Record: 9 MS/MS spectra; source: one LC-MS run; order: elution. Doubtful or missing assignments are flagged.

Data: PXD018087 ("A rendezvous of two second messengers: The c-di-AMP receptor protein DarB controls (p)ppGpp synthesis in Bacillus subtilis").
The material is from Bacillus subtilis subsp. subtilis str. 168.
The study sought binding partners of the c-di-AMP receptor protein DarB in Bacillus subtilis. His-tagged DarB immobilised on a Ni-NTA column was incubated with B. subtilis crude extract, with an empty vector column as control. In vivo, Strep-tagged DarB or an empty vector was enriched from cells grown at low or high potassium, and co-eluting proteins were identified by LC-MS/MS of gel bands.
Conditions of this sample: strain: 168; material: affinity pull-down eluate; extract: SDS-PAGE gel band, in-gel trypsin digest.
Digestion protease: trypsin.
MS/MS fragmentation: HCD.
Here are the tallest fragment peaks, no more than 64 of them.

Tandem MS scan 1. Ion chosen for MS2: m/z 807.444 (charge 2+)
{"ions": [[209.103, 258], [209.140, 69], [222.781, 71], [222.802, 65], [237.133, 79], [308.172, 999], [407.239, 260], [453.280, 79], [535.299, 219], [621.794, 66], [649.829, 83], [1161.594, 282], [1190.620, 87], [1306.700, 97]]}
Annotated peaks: 209.103 = internal-AH, 209.140 = internal-HV-CO, 237.133 = internal-HV, 308.172 = b_3+, 407.239 = b_4+, 453.280 = y_4+, 535.299 = b_5+, 649.829 = b_12++, 1161.594 = b_11+, 1190.620 = y_11-NH3+, 1306.700 = y_12+
Shortlist:
  VAHVQVGNNLEHALL [90%]
Modified residues: none
From protein: Cyclic di-AMP receptor B (darB, O31698)
Residues whose order the peaks leave open: V1-H3, V6-E11, A13-L15

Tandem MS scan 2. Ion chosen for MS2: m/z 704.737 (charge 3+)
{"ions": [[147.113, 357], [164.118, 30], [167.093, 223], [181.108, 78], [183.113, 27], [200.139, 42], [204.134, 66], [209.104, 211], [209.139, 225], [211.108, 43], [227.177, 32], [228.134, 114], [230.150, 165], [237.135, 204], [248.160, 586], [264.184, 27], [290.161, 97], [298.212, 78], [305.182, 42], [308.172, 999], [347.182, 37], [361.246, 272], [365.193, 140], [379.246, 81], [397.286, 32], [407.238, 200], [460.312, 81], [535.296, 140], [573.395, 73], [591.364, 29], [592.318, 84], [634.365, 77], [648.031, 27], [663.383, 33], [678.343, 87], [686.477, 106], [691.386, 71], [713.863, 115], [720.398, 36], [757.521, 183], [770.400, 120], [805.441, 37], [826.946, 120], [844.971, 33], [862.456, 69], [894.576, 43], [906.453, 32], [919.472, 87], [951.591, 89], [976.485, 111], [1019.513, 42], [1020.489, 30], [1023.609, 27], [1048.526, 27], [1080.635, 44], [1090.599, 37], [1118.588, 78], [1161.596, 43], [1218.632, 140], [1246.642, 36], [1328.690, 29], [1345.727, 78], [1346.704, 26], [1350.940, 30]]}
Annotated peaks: 147.113 = y_1+, 181.108 = internal-AH-CO, 200.139 = internal-VQ-CO, 209.104 = internal-AH, 209.139 = internal-HV-CO, 227.177 = internal-LL, 228.134 = internal-VQ, 230.150 = y_2-H2O+, 237.135 = internal-HV, 248.160 = y_2+, 290.161 = b_3-H2O+, 298.212 = internal-ALL, 308.172 = b_3+, 361.246 = y_3+, 365.193 = internal-HVQ, 379.246 = a_4+, 407.238 = b_4+, 460.312 = y_4+, 535.296 = b_5+, 573.395 = y_5+, 634.365 = b_6+, 648.031 = y_17+++, 678.343 = b_12++, 686.477 = y_6+, 691.386 = b_7+, 713.863 = b_13++, 757.521 = y_7+, 770.400 = b_14++, 805.441 = b_8+, 826.946 = b_15++, 844.971 = y_15-NH3++, 919.472 = b_9+, 951.591 = y_8+, 1080.635 = y_9+, 1161.596 = b_11+
Shortlist:
  VAHVQVGNNLEH[Carbamidomethyl]ALLVLTK [70%]

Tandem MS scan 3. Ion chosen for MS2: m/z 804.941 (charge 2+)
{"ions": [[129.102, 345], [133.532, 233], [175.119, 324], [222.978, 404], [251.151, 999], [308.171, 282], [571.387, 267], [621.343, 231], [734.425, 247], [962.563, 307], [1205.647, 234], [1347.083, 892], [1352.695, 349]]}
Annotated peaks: 175.119 = y_1+, 571.387 = y_5+, 962.563 = y_8+, 1205.647 = y_10+, 1352.695 = y_11+
Shortlist:
  KQFNEIYDLLAVR [90%]
Modified residues: none
From protein: GTP pyrophosphokinase (relA, O54408)
Residues whose order the peaks leave open: K1-Q2, N4-E5, I6-D8, L9-V12

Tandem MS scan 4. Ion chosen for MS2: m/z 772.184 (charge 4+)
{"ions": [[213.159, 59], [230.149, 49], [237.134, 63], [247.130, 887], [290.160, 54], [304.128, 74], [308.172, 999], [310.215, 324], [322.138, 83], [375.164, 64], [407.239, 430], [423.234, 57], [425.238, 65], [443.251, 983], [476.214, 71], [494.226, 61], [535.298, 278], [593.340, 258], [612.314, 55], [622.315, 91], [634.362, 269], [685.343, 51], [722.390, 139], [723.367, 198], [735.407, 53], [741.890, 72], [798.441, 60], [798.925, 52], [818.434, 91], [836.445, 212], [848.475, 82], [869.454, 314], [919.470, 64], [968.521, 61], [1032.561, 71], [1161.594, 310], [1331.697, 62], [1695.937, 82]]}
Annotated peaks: 213.159 = internal-LV, 230.149 = internal-TK, 237.134 = internal-HV, 247.130 = y_2+, 290.160 = b_3-H2O+, 304.128 = internal-TGY-H2O, 308.172 = b_3+, 310.215 = internal-IPV, 322.138 = internal-TGY, 407.239 = b_4+, 425.238 = y_4-H2O+, 443.251 = y_4+, 535.298 = b_5+, 634.362 = b_6+, 685.343 = b_13++, 741.890 = b_14++, 798.441 = b_15++, 919.470 = b_9+, 1032.561 = b_10+, 1161.594 = b_11+
Shortlist:
  VAHVQVGNNLEHALLVLTKTGYTAIPVLD [90%]
Modified residues: none
From protein: Cyclic di-AMP receptor B (darB, O31698)
Residues whose order the peaks leave open: V1-H3, G7-N9, H12-A13, V16-I25, P26-V27, L28-D29

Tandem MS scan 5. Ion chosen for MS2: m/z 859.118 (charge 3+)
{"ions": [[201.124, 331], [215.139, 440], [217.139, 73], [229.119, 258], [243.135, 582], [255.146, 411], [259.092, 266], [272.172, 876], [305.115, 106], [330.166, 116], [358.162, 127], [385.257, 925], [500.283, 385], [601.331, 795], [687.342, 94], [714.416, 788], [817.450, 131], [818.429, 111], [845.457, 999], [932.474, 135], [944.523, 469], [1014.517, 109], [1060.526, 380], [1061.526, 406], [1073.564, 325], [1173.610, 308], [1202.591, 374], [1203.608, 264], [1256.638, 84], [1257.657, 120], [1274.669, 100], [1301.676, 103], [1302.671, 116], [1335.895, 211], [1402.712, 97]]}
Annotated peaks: 201.124 = internal-TV, 215.139 = a_2+, 229.119 = internal-LD, 243.135 = b_2+, 255.146 = y_2-NH3+, 259.092 = internal-EE, 272.172 = y_2+, 330.166 = internal-TVE, 358.162 = internal-VEE, 385.257 = y_3+, 500.283 = y_4+, 601.331 = y_5+, 687.342 = b_5-NH3+, 714.416 = y_6+, 817.450 = b_6+, 845.457 = y_7+, 932.474 = b_7+, 944.523 = y_8+, 1060.526 = b_8+, 1061.526 = b_8+ M+1, 1073.564 = y_9+, 1173.610 = b_9+, 1202.591 = y_10+, 1256.638 = b_10-H2O+, 1274.669 = b_10+, 1301.676 = y_11+, 1302.671 = y_11+ M+1, 1402.712 = y_12+
Shortlist:
  IEFEK[Carbamidomethyl]LDQITVEEVMLTDIPR [40%]
  IEFE[Carbamidomethyl]KLDQITVEEVMLTDIPR [30%]

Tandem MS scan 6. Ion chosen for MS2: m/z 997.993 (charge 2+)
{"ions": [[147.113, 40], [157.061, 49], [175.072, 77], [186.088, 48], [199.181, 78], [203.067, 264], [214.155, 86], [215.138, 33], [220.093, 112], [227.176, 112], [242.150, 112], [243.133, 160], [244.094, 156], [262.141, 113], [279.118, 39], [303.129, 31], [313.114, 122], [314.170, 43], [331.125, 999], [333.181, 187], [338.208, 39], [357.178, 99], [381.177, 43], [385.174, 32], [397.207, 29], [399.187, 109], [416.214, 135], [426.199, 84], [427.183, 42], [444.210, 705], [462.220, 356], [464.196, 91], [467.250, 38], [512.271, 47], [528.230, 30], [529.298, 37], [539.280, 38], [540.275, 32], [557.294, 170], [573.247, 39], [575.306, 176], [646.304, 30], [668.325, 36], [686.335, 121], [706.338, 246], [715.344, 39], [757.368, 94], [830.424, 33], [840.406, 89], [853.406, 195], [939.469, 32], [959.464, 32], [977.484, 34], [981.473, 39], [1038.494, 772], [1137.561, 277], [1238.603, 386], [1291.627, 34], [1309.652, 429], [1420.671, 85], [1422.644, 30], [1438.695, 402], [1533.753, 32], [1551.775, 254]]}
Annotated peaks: 147.113 = y_1+, 175.072 = a_2+, 186.088 = internal-GQ, 199.181 = internal-LL-CO, 203.067 = b_2+, 214.155 = internal-QL-CO, 215.138 = internal-LE-CO, 227.176 = internal-LL, 242.150 = internal-QL, 243.133 = internal-LE, 244.094 = internal-DQ, 262.141 = y_2+, 279.118 = internal-FM, 303.129 = a_3+, 313.114 = b_3-H2O+, 314.170 = internal-LEA, 331.125 = b_3+, 333.181 = y_3+, 357.178 = internal-DQL, 416.214 = a_4+, 426.199 = b_4-H2O+, 427.183 = b_4-NH3+, 444.210 = b_4+, 462.220 = y_4+, 464.196 = internal-GQFM, 529.298 = a_5+, 539.280 = b_5-H2O+, 540.275 = b_5-NH3+, 557.294 = b_5+, 575.306 = y_5+, 668.325 = b_6-H2O+, 686.335 = b_6+, 706.338 = y_6+, 757.368 = b_7+, 840.406 = b_8-H2O+, 853.406 = y_7+, 939.469 = b_9-H2O+, 981.473 = y_8+, 1038.494 = y_9+, 1137.561 = y_10+, 1238.603 = y_11+, 1291.627 = y_12-H2O+, 1309.652 = y_12+, 1420.671 = b_13+, 1438.695 = y_13+, 1533.753 = b_14+, 1551.775 = y_14+
Shortlist:
  SDQLLEATVGQFMIEADK [99%]
Modified residues: none
From protein: Cyclic di-AMP receptor B (darB, O31698)
Residues whose order the peaks leave open: S1-D2

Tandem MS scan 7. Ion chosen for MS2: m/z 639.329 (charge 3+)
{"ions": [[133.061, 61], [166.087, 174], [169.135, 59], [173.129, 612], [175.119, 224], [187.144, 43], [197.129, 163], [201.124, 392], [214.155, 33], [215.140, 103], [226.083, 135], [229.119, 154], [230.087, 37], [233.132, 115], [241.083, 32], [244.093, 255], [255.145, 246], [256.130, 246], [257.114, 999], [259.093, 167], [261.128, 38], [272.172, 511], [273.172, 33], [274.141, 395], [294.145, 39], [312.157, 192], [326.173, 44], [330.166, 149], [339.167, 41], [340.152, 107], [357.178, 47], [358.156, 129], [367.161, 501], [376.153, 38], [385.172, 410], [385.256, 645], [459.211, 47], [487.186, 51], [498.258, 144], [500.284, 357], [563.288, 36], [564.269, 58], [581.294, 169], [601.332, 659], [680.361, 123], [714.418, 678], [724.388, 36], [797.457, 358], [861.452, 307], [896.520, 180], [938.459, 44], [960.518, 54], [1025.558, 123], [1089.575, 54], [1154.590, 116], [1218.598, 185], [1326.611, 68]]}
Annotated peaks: 173.129 = internal-TV-CO, 175.119 = y_1+, 187.144 = internal-IT-CO, 197.129 = internal-IT-H2O, 201.124 = internal-TV, 215.140 = internal-IT, 229.119 = a_2+, 233.132 = internal-M[Oxidation]L-CO, 241.083 = internal-EE-H2O, 244.093 = internal-DQ, 255.145 = y_2-NH3+, 257.114 = b_2+, 259.093 = internal-EE, 261.128 = internal-M[Oxidation]L, 272.172 = y_2+, 312.157 = internal-TVE-H2O, 326.173 = internal-DIP, 330.166 = internal-TVE, 357.178 = a_3+, 367.161 = b_3-H2O+, 376.153 = internal-EVM[Oxidation], 385.172 = b_3+, 385.256 = y_3+, 459.211 = internal-TVEE, 498.258 = b_4+, 500.284 = y_4+, 581.294 = b_5-H2O+, 601.332 = y_5+, 680.361 = b_6-H2O+, 714.418 = y_6+, 797.457 = y_7-CH4SO+, 861.452 = y_7+, 896.520 = y_8-CH4SO+, 960.518 = y_8+, 1025.558 = y_9-CH4SO+, 1218.598 = y_10+
Shortlist:
  [Formyl]-LDQITVEEVM[Oxidation]LTDIPR [80%]

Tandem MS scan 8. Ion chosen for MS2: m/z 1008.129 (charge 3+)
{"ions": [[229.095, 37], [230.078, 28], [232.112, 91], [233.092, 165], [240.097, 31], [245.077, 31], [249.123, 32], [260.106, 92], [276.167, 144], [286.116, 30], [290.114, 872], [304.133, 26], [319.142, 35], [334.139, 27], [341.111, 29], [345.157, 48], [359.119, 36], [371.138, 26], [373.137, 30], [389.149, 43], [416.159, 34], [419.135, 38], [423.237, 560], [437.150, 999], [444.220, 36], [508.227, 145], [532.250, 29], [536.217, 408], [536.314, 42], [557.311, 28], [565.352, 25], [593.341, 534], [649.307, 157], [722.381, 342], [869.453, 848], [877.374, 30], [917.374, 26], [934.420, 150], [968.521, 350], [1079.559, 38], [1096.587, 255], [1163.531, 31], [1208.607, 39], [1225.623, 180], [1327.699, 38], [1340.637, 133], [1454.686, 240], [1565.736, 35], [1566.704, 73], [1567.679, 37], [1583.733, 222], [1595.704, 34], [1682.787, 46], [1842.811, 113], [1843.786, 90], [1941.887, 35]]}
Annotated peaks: 229.095 = internal-NN, 230.078 = internal-ND, 232.112 = internal-VC[Carbamidomethyl]-CO, 233.092 = b_2+, 245.077 = internal-DE, 249.123 = internal-FT, 260.106 = internal-VC[Carbamidomethyl], 276.167 = y_2+, 286.116 = internal-NNG, 290.114 = b_3+, 304.133 = internal-GM[Oxidation]V, 319.142 = internal-NGF, 334.139 = internal-FEG, 341.111 = internal-END-H2O, 359.119 = internal-END, 371.138 = internal-C[Carbamidomethyl]VE-H2O, 373.137 = internal-DEQ, 389.149 = internal-C[Carbamidomethyl]VE, 419.135 = b_4-H2O+, 423.237 = y_3+, 437.150 = b_4+, 536.217 = b_5+, 536.314 = y_4+, 593.341 = y_5+, 649.307 = b_6+, 722.381 = y_6+, 869.453 = y_7+, 877.374 = b_8+, 917.374 = b_9-NH3+, 934.420 = b_9+, 968.521 = y_8+, 1079.559 = y_9-NH3+, 1096.587 = y_9+, 1163.531 = b_11-NH3+, 1208.607 = y_10-NH3+, 1225.623 = y_10+, 1340.637 = y_11+, 1454.686 = y_12+, 1565.736 = y_13-H2O+, 1566.704 = y_13-NH3+, 1583.733 = y_13+, 1682.787 = y_14+, 1842.811 = y_15+, 1941.887 = y_16+
Shortlist:
  [Formyl]-GFGM[Oxidation]VINNGFVC[Carbamidomethyl]VENDEQVFEGIFTR [90%]
Modified residues: formylation on the N-terminus, oxidation on M4 and carbamidomethylation on C12
From protein: Cyclic di-AMP receptor B (darB, O31698)
Residues whose order the peaks leave open: G1-F2, T25-R26

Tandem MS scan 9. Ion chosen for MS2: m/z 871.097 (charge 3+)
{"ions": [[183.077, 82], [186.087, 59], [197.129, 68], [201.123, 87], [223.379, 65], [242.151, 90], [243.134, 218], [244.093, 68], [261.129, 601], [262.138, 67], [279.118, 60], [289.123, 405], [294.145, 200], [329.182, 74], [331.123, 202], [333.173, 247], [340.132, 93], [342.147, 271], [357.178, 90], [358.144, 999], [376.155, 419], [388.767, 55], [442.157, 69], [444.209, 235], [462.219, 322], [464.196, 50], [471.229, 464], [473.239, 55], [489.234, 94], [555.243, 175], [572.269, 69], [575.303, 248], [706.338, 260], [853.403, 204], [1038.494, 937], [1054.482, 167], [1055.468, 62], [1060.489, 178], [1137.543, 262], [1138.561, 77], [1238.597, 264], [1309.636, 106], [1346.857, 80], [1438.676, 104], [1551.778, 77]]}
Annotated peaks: 186.087 = internal-GQ, 201.123 = internal-IS, 243.134 = internal-LE, 244.093 = internal-DQ, 261.129 = a_2+, 262.138 = y_2+, 289.123 = b_2+, 329.182 = internal-SLQ, 331.123 = internal-QSD, 333.173 = y_3+, 358.144 = b_3-H2O+, 376.155 = b_3+, 444.209 = y_4-H2O+, 462.219 = y_4+, 464.196 = internal-GQFM, 471.229 = b_4-H2O+, 489.234 = b_4+, 575.303 = y_5+, 706.338 = y_6+, 853.403 = y_7+, 1038.494 = y_9+, 1060.489 = b_9+, 1137.543 = y_10+, 1238.597 = y_11+, 1309.636 = y_12+, 1438.676 = y_13+, 1551.778 = y_14+
Shortlist:
  [Formyl]-M[Oxidation]ISLQSDQLLEATVGQFMIEADK [80%]
  M[Oxidation]IS[Formyl]LQSDQLLEATVGQFMIEADK [10%]
From protein: Cyclic di-AMP receptor B (darB, O31698)